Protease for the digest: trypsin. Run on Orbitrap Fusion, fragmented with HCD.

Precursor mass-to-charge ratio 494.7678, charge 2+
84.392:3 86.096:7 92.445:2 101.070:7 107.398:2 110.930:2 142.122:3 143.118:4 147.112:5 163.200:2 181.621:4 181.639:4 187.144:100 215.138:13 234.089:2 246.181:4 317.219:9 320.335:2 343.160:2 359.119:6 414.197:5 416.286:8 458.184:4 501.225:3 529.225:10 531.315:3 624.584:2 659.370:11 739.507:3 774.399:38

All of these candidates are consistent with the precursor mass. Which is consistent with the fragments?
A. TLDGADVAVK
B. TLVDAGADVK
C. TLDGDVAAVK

(A)

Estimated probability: 0.99
Peaks accounted for: imm(L/I) (86.096), y1 (147.112), a2 (187.144), b2 (215.138), y2 (246.181), y3 (317.219), int(GADV) (343.160), int(DGAD) (359.119), y4 (416.286), y5 (531.315), y7 (659.370), y8 (774.399)